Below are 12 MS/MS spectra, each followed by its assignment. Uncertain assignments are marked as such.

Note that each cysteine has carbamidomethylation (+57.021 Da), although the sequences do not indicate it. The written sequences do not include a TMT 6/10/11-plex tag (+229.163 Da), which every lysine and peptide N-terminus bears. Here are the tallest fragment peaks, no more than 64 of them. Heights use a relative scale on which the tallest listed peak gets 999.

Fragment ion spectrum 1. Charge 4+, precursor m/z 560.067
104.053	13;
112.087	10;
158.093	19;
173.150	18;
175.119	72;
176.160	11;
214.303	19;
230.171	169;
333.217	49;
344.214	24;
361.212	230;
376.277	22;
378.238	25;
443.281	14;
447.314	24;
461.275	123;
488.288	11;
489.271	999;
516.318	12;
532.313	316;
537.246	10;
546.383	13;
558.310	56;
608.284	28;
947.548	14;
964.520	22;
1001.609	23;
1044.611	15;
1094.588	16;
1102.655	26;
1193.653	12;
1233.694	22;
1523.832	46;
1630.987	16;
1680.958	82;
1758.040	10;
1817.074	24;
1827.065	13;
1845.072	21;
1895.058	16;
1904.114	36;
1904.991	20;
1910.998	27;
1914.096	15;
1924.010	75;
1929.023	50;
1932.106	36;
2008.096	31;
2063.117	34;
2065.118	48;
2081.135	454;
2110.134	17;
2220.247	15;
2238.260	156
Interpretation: NVDEKVKEAGSSMR
Chance of being right: 90%
PTMs: only the fixed ones | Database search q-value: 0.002 | Protein: RRP15-like protein (RRP15, Q9Y3B9) | Precursor neutral mass: 2236.239 Da | Stretches of unproven order: E4-K5, K7-E8
Fragment assignments: 104.053 [imm M] | 112.087 [imm R-NH3] | 158.093 [y1-NH3] | 175.119 [y1] | 230.171 [cleaved tag] | 344.214 [b1] | 443.281 [b2] | 537.246 [y5] | 558.310 [b3] | 608.284 [y6] | 1044.611 [b5] | 1094.588 [y8] | 1193.653 [y9] | 1758.040 [b10] | 1817.074 [a11] | 1827.065 [b11-H2O] | 1845.072 [b11] | 1904.114 [a12] | 1914.096 [b12-H2O] | 1932.106 [b12]

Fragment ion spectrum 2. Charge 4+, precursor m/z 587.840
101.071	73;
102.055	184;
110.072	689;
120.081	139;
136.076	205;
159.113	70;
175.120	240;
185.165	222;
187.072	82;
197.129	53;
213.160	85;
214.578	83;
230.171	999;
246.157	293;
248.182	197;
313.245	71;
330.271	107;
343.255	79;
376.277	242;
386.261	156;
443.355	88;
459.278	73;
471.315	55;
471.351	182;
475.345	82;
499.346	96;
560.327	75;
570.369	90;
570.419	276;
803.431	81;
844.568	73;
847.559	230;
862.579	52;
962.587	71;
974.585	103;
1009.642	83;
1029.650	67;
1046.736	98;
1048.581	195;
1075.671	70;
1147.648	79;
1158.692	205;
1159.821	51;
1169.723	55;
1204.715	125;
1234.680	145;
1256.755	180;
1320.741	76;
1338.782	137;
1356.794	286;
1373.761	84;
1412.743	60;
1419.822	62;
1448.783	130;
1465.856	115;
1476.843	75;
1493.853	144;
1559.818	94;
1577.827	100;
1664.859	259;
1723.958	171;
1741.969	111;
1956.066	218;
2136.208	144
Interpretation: LQTQQTYSIELQPGKR
Chance of being right: 90%
PTMs: only the fixed ones | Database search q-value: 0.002 | Protein: Beta-mannosidase (MANBA, O00462) | Precursor neutral mass: 2347.331 Da | Stretches of unproven order: T3-T6, I9-K15
Fragment assignments: 101.071 [imm Q] | 102.055 [imm E] | 136.076 [imm Y] | 175.120 [y1] | 230.171 [cleaved tag] | 343.255 [b1] | 471.315 [b2] | 1169.723 [y8] | 1256.755 [y9] | 1419.822 [y10]

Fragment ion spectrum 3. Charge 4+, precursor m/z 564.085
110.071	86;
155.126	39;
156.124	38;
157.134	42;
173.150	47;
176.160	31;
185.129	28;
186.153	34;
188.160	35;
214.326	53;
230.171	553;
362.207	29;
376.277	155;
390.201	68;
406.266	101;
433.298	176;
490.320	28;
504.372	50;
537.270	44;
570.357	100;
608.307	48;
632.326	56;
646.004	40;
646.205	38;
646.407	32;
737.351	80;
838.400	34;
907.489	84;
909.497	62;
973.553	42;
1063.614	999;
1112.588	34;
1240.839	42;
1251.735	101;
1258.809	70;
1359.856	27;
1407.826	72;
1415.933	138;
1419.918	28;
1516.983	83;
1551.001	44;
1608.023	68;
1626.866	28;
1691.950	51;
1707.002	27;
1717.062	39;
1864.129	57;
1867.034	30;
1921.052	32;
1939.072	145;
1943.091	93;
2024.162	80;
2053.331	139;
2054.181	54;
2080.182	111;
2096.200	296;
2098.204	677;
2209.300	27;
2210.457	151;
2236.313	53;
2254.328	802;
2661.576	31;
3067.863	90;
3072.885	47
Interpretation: CFAETPNKKNK
Chance of being right: 90%
PTMs: only the fixed ones | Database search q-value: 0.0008 | Protein: 116 kDa U5 small nuclear ribonucleoprotein component (EFTUD2, Q15029) | Precursor neutral mass: 2252.311 Da | Stretches of unproven order: P6-K9
Fragment assignments: 230.171 [cleaved tag] | 362.207 [a1] | 376.277 [y1] | 390.201 [b1] | 490.320 [y2] | 537.270 [b2] | 608.307 [b3] | 737.351 [b4] | 838.400 [b5] | 1415.933 [y6] | 1516.983 [y7] | 1717.062 [y9] | 1864.129 [y10]

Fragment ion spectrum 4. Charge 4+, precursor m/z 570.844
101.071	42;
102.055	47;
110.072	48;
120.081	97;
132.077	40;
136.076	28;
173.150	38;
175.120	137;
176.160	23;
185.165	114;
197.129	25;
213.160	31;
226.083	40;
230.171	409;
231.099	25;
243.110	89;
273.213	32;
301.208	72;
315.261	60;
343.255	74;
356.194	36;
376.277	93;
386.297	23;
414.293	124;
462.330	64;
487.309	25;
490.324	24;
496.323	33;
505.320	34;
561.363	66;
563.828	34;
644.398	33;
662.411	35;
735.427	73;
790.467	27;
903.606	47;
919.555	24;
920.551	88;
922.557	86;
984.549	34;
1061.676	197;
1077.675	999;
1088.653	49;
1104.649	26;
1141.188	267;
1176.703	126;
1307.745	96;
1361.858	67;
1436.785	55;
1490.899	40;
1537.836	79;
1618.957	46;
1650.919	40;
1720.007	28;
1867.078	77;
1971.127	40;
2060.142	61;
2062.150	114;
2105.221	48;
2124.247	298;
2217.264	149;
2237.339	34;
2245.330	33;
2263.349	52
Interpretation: AIFTQETIKEKER
Chance of being right: 99%
PTMs: only the fixed ones | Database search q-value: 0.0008 | Protein: TATA element modulatory factor (TMF1, P82094) | Precursor neutral mass: 2279.347 Da | Stretches of unproven order: T7-K9, E10-E12
Fragment assignments: 101.071 [imm Q] | 102.055 [imm E] | 120.081 [imm F] | 175.120 [y1] | 230.171 [cleaved tag] | 273.213 [a1] | 301.208 [b1] | 386.297 [a2] | 414.293 [b2] | 561.363 [b3] | 644.398 [b4-H2O] | 662.411 [b4] | 790.467 [b5] | 1361.858 [y7] | 1490.899 [b9] | 1618.957 [y9] | 1720.007 [y10] | 1867.078 [y11]

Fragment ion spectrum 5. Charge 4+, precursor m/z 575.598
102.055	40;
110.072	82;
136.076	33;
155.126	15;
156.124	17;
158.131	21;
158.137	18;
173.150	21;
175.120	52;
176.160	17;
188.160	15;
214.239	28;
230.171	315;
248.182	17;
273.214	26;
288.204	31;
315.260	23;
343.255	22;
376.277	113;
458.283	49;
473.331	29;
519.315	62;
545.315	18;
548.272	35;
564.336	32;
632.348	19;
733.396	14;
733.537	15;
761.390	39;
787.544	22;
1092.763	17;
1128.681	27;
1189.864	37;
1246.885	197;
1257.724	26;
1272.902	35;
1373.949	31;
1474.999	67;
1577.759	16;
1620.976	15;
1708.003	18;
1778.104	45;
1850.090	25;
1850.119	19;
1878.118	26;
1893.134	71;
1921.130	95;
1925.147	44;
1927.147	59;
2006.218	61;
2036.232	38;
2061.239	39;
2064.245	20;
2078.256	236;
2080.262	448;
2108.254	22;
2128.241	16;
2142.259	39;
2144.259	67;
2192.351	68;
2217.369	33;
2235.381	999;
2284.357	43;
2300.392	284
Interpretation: LDSSETTM(ox)VKKK
Chance of being right: 90%
PTMs: oxidation on M8 | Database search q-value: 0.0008 | Protein: SUMO-activating enzyme subunit 1 (SAE1, Q9UBE0) | Precursor neutral mass: 2298.363 Da | Stretches of unproven order: T6-M8, V9-K10
Fragment assignments: 102.055 [imm E] | 230.171 [cleaved tag] | 315.260 [a1] | 343.255 [b1] | 376.277 [y1] | 458.283 [b2] | 545.315 [b3] | 632.348 [b4] | 733.396 [a5] | 733.537 [y2] | 761.390 [b5] | 1189.864 [y4] | 1272.902 [y5-CH4SO] | 1373.949 [y6-CH4SO] | 1474.999 [y7-CH4SO] | 1778.104 [y10-CH4SO] | 1893.134 [y11-CH4SO]

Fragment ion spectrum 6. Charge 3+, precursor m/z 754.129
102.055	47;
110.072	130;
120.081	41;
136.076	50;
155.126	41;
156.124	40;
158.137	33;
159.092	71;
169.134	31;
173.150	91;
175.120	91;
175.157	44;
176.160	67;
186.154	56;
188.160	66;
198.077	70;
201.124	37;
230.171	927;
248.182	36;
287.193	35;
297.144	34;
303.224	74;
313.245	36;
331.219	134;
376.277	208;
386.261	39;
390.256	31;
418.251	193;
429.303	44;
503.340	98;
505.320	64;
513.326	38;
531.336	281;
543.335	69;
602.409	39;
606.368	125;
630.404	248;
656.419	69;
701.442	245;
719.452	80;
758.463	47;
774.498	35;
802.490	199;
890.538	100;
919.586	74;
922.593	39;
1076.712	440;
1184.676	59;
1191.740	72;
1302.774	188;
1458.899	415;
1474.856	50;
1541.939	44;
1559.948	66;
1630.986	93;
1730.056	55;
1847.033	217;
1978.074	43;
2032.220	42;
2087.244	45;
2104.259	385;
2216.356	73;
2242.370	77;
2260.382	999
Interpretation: TSLVATPGIDKLTEK
Chance of being right: 99%
PTMs: only the fixed ones | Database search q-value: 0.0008 | Protein: Protein HID1 (HID1, Q8IV36) | Precursor neutral mass: 2259.365 Da | Stretches of unproven order: P7-I9
Fragment assignments: 102.055 [imm E] | 201.124 [int SL] | 230.171 [cleaved tag] | 303.224 [a1] | 331.219 [b1] | 376.277 [y1] | 390.256 [a2] | 418.251 [b2] | 503.340 [a3] | 505.320 [y2] | 513.326 [b3-H2O] | 531.336 [b3] | 602.409 [a4] | 606.368 [y3] | 630.404 [b4] | 701.442 [b5] | 719.452 [y4] | 774.498 [a6] | 802.490 [b6] | 1076.712 [y5] | 1184.676 [b10] | 1191.740 [y6] | 1458.899 [y9] | 1541.939 [b11] | 1559.948 [y10] | 1630.986 [y11] | 1730.056 [y12] | 2260.382 [parent]

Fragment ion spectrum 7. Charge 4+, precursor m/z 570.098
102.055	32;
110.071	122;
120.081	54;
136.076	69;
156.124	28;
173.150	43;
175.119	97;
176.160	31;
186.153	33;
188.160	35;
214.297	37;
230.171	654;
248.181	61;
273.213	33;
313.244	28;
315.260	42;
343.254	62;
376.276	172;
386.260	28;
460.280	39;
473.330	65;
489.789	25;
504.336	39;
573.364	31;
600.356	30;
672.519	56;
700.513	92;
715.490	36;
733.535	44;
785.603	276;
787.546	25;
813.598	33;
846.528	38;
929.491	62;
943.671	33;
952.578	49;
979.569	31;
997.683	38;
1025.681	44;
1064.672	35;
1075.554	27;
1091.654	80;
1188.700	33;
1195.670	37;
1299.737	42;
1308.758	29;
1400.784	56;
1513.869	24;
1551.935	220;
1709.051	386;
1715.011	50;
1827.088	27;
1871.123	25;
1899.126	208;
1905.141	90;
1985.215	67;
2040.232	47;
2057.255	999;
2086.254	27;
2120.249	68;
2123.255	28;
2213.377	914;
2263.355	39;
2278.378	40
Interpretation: LKIM(ox)EYYEKK
Chance of being right: 90%
PTMs: oxidation on M4 | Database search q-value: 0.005 | Precursor neutral mass: 2276.363 Da | Stretches of unproven order: M4-E5, Y6-E8
Fragment assignments: 102.055 [imm E] | 136.076 [imm Y] | 230.171 [cleaved tag] | 315.260 [a1] | 343.254 [b1] | 376.276 [y1] | 672.519 [a2] | 700.513 [b2] | 733.535 [y2] | 785.603 [a3] | 813.598 [b3] | 1025.681 [b5-CH4SO] | 1188.700 [y5] | 1299.737 [y6-H2O] | 1400.784 [y7-CH4SO] | 1513.869 [y8-CH4SO] | 1871.123 [y9-CH4SO]

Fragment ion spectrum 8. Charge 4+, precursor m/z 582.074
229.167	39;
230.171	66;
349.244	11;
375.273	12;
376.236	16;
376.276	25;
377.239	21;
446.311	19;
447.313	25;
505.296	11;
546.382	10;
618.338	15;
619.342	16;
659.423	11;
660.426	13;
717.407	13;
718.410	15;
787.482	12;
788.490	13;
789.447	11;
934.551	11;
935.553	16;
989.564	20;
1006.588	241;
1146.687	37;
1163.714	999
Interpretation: AKTTPECGPTGYVEK
Chance of being right: 60%
Other possibilities: FGKGEEEEADLERK selected as M+1 (10%); none of these (30%)
Precursor neutral mass: 2324.267 Da
Fragment assignments (best match): 230.171 [cleaved tag] | 376.276 [y1]

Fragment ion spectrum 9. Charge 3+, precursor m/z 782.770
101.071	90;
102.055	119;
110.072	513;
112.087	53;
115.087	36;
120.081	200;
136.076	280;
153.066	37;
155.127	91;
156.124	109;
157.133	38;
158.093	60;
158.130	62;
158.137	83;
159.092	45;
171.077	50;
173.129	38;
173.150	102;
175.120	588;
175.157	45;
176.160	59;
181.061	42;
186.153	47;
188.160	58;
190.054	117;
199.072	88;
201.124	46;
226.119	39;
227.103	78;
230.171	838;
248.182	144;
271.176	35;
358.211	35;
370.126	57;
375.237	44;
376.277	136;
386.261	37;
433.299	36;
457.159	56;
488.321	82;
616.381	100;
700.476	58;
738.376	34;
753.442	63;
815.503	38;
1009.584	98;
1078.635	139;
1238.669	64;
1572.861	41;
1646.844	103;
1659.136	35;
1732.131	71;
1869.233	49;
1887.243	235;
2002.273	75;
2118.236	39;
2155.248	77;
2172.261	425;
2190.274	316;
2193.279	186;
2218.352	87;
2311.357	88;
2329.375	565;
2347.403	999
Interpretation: GFKATDCVGHDVVTLLR
Chance of being right: 90%
PTMs: only the fixed ones | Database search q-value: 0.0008 | Protein: Hexokinase-1 (HK1, P19367) | Precursor neutral mass: 2345.288 Da | Stretches of unproven order: G1-D6, G9-H10, V12-L16
Fragment assignments: 110.072 [imm H] | 112.087 [imm R-NH3] | 120.081 [imm F] | 158.093 [y1-NH3] | 175.120 [y1] | 230.171 [cleaved tag] | 271.176 [y2-NH3] | 700.476 [y6] | 815.503 [y7] | 1009.584 [y9] | 1078.635 [b6] | 1238.669 [b7] | 1646.844 [b11]

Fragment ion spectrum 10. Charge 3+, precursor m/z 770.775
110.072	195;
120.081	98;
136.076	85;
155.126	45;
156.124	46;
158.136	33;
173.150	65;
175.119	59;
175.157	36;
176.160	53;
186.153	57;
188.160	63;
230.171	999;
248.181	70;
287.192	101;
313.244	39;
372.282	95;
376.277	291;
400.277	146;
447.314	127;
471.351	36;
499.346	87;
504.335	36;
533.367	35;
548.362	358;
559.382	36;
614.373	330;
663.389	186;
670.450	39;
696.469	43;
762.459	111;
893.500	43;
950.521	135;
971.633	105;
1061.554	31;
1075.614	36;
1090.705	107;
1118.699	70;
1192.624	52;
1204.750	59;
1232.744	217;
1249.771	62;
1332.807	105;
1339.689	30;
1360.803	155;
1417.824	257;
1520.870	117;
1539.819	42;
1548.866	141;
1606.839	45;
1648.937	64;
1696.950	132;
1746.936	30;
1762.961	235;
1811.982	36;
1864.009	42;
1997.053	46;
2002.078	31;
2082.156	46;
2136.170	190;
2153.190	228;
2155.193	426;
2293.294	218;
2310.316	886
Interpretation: GLVDKFNQGMVDTAK
Chance of being right: 99%
PTMs: only the fixed ones | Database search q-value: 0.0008 | Protein: Protein disulfide isomerase CRELD2 (CRELD2, Q6UXH1) | Precursor neutral mass: 2309.303 Da | Stretches of unproven order: none
Fragment assignments: 120.081 [imm F] | 230.171 [cleaved tag] | 287.192 [b1] | 372.282 [a2] | 376.277 [y1] | 400.277 [b2] | 447.314 [y2] | 471.351 [a3] | 499.346 [b3] | 548.362 [y3] | 614.373 [b4] | 663.389 [y4] | 762.459 [y5] | 893.500 [y6] | 950.521 [y7] | 971.633 [b5] | 1061.554 [y8-NH3] | 1090.705 [a6] | 1118.699 [b6] | 1192.624 [y9] | 1204.750 [a7] | 1232.744 [b7] | 1332.807 [a8] | 1339.689 [y10] | 1360.803 [b8] | 1417.824 [b9] | 1520.870 [a10] | 1548.866 [b10] | 1696.950 [y11] | 1762.961 [b12] | 1811.982 [y12] | 1864.009 [b13] | 2310.316 [parent]

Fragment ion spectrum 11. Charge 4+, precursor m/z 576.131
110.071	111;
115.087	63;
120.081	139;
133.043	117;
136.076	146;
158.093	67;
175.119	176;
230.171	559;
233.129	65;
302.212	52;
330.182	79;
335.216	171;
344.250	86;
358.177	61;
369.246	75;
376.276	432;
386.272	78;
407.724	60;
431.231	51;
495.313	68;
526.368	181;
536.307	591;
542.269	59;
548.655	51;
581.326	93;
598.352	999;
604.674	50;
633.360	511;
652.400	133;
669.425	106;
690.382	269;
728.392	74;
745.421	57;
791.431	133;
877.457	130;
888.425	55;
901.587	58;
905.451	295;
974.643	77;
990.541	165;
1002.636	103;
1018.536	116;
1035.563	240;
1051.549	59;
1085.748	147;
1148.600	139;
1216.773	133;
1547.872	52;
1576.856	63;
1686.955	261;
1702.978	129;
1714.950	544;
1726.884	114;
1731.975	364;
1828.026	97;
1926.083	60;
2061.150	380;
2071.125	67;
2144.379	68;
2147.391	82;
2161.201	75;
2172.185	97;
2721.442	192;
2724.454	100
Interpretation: SKLNTITPVVGKK
Chance of being right: 90%
PTMs: only the fixed ones | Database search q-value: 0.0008 | Protein: Chromodomain-helicase-DNA-binding protein 8 (CHD8, Q9HCK8) | Precursor neutral mass: 2300.495 Da | Stretches of unproven order: S1-N4, I6-T7, P8-K12
Fragment assignments: 230.171 [cleaved tag] | 376.276 [y1] | 901.587 [b4] | 974.643 [a5] | 1002.636 [b5] | 1085.748 [y6] | 1216.773 [b7]

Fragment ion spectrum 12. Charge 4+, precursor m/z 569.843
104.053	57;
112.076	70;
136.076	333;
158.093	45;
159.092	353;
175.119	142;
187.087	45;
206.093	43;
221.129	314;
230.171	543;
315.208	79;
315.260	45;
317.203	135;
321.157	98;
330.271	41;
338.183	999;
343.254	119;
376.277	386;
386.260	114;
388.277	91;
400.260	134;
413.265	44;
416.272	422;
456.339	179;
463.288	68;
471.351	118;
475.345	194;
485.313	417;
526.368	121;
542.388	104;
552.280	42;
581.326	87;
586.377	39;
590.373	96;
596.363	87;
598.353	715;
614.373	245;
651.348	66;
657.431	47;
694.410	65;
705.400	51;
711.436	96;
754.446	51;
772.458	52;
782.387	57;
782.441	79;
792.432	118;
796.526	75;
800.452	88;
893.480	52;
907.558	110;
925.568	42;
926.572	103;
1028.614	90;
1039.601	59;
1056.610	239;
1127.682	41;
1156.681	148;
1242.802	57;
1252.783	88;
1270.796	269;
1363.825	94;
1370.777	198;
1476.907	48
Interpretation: SVPTWLKLTSDDVK
Chance of being right: 99%
PTMs: only the fixed ones | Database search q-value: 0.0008 | Protein: Small ribosomal subunit protein uS15 (RPS13, P62277) | Precursor neutral mass: 2275.343 Da | Stretches of unproven order: P3-T4
Fragment assignments: 159.092 [imm W] | 230.171 [cleaved tag] | 317.203 [b1] | 376.277 [y1] | 388.277 [a2] | 416.272 [b2] | 475.345 [y2] | 586.377 [a4] | 590.373 [y3] | 596.363 [b4-H2O] | 614.373 [b4] | 657.431 [int WLK] | 705.400 [y4] | 772.458 [a5] | 782.441 [b5-H2O] | 792.432 [y5] | 800.452 [b5] | 893.480 [y6] | 1242.802 [a7] | 1252.783 [b7-H2O] | 1270.796 [b7] | 1363.825 [y8] | 1476.907 [y9]

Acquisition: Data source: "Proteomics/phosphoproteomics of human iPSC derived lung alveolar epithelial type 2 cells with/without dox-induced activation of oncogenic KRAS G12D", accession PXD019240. Sample from Homo sapiens. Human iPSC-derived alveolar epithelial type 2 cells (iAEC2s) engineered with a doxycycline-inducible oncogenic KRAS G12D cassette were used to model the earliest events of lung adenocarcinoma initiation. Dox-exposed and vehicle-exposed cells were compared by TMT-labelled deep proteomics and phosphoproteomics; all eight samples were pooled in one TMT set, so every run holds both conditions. enzyme=trypsin. Analysis was carried out on Q Exactive HF-X. Processing: isotope clusters collapsed and converted to charge 1; other peaks left as measured.